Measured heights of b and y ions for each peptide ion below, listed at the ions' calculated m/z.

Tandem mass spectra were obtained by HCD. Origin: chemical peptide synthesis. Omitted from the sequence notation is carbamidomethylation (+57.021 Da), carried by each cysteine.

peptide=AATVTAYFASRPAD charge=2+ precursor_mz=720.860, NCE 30
1298.638 : 5 (y12)
1236.637 : 2 (b12)
1197.590 : 13 (y11)
1098.521 : 100 (y10)
997.474 : 66 (y9)
763.373 : 2 (y7)
616.305 : 33 (y6)
444.245 : 7 (b5)
343.198 : 9 (b4)
302.135 : 2 (y3)
244.129 : 36 (b3)
205.082 : 3 (y2)
143.081 : 8 (b2)

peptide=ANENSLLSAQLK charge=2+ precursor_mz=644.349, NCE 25
1141.585 : 3 (b11)
1102.610 : 41 (y10)
1028.501 : 2 (b10)
973.568 : 55 (y9)
859.525 : 53 (y8)
829.405 : 3 (b8)
772.493 : 49 (y7)
742.373 : 7 (b7)
659.409 : 96 (y6)
629.289 : 13 (b6)
608.830 : 9 (y11^2+)
551.809 : 7 (y10^2+)
546.325 : 100 (y5)
516.205 : 13 (b5)
459.293 : 26 (y4)
429.173 : 11 (b4)
388.255 : 13 (y3)
315.130 : 27 (b3)
260.197 : 18 (y2)
186.087 : 51 (b2)
147.113 : 16 (y1)

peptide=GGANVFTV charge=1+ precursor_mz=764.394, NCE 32
647.315 : 11 (b7)
546.267 : 17 (b6)
399.199 : 100 (b5)
366.202 : 7 (y3)
300.130 : 81 (b4)
219.134 : 16 (y2)
186.087 : 40 (b3)

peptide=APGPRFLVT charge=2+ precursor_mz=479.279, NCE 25
886.515 : 5 (y8)
838.493 : 42 (b8)
789.462 : 32 (y7)
739.425 : 53 (b7)
732.440 : 7 (y6)
626.341 : 2 (b6)
479.286 : 100 (y4)
443.761 : 71 (y8^2+)
419.750 : 44 (b8^2+)
395.235 : 3 (y7^2+)
370.216 : 30 (b7^2+)
226.119 : 2 (b3)
219.134 : 19 (y2)
169.097 : 11 (b2)
120.066 : 35 (y1)

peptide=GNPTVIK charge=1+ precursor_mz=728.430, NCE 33
582.325 : 17 (b6)
557.366 : 100 (y5)
469.241 : 48 (b5)
370.172 : 71 (b4)
359.265 : 31 (y3)
260.197 : 52 (y2)
172.072 : 17 (b2)
147.113 : 33 (y1)

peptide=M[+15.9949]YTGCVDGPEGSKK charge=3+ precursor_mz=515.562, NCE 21
843.301 : 7 (b7)
817.405 : 7 (y8)
702.378 : 8 (y7)
699.322 : 22 (y13^2+)
645.357 : 5 (y6)
629.206 : 10 (b5)
617.790 : 100 (y12^2+)
567.266 : 38 (y11^2+)
538.756 : 5 (y10^2+)
458.740 : 8 (y9^2+)
419.261 : 3 (y4)
412.154 : 5 (b3)
409.206 : 13 (y8^2+)
351.693 : 48 (y7^2+)
323.182 : 8 (y6^2+)
311.106 : 25 (b2)
147.113 : 2 (y1)

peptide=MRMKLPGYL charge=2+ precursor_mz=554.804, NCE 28
977.506 : 6 (b8)
821.459 : 3 (y7)
814.443 : 16 (b7)
757.421 : 2 (b6)
660.368 : 70 (b5)
562.324 : 6 (y5)
547.284 : 14 (b4)
489.257 : 100 (b8^2+)
449.239 : 59 (y4)
419.189 : 2 (b3)
407.725 : 9 (b7^2+)
379.214 : 8 (b6^2+)
295.165 : 20 (y2)
288.149 : 5 (b2)
132.102 : 7 (y1)

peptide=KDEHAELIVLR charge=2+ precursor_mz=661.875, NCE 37
1194.648 : 19 (y10)
1079.621 : 15 (y9)
1035.547 : 3 (b9)
950.578 : 29 (y8)
936.479 : 4 (b8)
823.394 : 7 (b7)
813.519 : 100 (y7)
742.482 : 50 (y6)
710.310 : 5 (b6)
613.440 : 29 (y5)
597.828 : 8 (y10^2+)
581.268 : 5 (b5)
540.314 : 4 (y9^2+)
510.231 : 11 (b4)
500.355 : 14 (y4)
475.793 : 21 (y8^2+)
387.271 : 10 (y3)
373.172 : 3 (b3)
288.203 : 9 (y2)
244.129 : 9 (b2)
175.119 : 44 (y1)

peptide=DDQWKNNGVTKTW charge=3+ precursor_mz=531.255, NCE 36
1047.558 : 3 (y9)
958.401 : 10 (b8)
919.463 : 8 (y8)
805.420 : 4 (y7)
787.337 : 7 (b6)
691.377 : 13 (y6)
681.352 : 3 (y11^2+)
634.356 : 10 (y5)
617.322 : 11 (y10^2+)
545.199 : 9 (b4)
535.287 : 94 (y4)
524.283 : 15 (y9^2+)
479.704 : 7 (b8^2+)
434.240 : 35 (y3)
359.120 : 36 (b3)
306.145 : 100 (y2)
268.147 : 4 (y4^2+)
231.061 : 70 (b2)
205.097 : 59 (y1)

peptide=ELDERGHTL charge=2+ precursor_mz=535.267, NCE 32
940.485 : 9 (y8)
837.385 : 66 (b7)
827.401 : 100 (y7)
712.374 : 28 (y6)
700.326 : 15 (b6)
643.305 : 8 (b5)
583.331 : 8 (y5)
470.746 : 17 (y8^2+)
469.720 : 79 (b8^2+)
427.230 : 4 (y4)
419.196 : 53 (b7^2+)
414.204 : 8 (y7^2+)
356.690 : 23 (y6^2+)
292.169 : 4 (y5^2+)
243.134 : 8 (b2)
233.150 : 55 (y2)
132.102 : 15 (y1)